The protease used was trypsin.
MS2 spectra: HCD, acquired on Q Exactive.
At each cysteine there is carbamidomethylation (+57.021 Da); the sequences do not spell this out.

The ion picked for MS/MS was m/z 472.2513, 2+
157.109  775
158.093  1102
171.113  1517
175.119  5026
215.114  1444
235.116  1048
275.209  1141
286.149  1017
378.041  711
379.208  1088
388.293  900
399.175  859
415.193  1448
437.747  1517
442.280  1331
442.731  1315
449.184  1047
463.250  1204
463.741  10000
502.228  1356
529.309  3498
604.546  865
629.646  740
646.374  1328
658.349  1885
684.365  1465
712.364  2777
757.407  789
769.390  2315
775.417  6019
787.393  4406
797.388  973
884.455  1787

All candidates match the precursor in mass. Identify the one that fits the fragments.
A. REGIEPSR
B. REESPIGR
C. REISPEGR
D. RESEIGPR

Candidate B: REESPIGR.

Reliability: secure, 99%
Matched peaks: 157.109 -> y1-H2O, 158.093 -> y1-NH3, 171.113 -> int(IG), 175.119 -> y1, 215.114 -> y2-NH3, 286.149 -> b2, 415.193 -> b3, 442.280 -> y4, 463.250 -> prec-H2O++, 463.741 -> prec-NH3++, 502.228 -> b4, 529.309 -> y5, 658.349 -> y6, 684.365 -> a6, 712.364 -> b6, 769.390 -> b7, 787.393 -> y7